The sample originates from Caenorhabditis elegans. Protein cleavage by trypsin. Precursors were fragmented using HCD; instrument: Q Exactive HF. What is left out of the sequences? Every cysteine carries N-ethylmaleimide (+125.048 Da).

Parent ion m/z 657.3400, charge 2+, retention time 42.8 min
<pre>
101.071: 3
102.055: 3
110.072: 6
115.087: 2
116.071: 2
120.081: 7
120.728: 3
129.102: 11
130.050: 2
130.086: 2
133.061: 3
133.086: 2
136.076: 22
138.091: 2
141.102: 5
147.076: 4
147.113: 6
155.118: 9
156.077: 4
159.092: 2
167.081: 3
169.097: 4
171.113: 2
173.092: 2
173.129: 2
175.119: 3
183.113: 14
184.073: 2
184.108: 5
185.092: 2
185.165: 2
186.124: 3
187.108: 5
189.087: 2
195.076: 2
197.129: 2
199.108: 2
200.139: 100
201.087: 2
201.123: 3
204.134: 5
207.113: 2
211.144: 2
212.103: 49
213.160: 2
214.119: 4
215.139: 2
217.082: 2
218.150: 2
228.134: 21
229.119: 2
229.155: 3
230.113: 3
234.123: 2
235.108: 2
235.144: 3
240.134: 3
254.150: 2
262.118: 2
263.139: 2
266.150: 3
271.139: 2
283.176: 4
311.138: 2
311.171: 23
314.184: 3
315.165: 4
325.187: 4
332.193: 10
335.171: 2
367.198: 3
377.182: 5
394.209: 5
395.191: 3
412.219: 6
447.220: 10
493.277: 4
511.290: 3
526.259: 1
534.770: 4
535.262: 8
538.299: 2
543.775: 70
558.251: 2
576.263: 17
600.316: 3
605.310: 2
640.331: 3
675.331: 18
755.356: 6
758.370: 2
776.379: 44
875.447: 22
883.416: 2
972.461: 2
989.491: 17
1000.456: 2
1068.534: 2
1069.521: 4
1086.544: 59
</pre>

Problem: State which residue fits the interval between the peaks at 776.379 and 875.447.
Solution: Observed 99.068, residue mass 99.068, matched to valine (V).

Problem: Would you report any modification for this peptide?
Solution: The answer is no.

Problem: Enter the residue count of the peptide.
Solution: Number of residues: 12.

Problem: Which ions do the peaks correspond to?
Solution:
147.113 → y1
204.134 → y2
332.193 → y3
447.220 → y4
576.263 → y5
675.331 → y6
776.379 → y7
875.447 → y8
989.491 → y9
1086.544 → y10
543.775 → y10++
600.316 → y11++
228.134 → b2
325.187 → b3
538.299 → b5
129.102 → y1-H2O
130.086 → y1-NH3
186.124 → y2-H2O
187.108 → y2-NH3
314.184 → y3-H2O
315.165 → y3-NH3
558.251 → y5-H2O
758.370 → y7-H2O
972.461 → y9-NH3
1068.534 → y10-H2O
1069.521 → y10-NH3
534.770 → y10-H2O++
535.262 → y10-NH3++
200.139 → a2
173.129 → VT-CO internal
183.113 → VT-H2O internal
184.108 → PN-CO internal
201.123 → VT internal
211.144 → LP internal
212.103 → PN internal
214.119 → NV internal
229.119 → VE internal
311.171 → PNV internal
412.219 → PNVT internal
511.290 → PNVTV internal
640.331 → PNVTVE internal
101.071 → immonium Q
102.055 → immonium E

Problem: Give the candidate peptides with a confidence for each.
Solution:
* NLPNVTVEDQGK | very strong, 99%

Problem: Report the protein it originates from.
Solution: Small ribosomal subunit protein eS17 (rps-17, O01692), residues 115 to 126.

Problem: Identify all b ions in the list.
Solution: b2, b3 and b5.

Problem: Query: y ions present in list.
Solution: y1, y2, y3, y4, y5, y6, y7, y8, y9, y10 and y11.

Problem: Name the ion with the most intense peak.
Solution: mz=200.139; ion=a2; description=the first 2 residues (NL), charge 1+, minus CO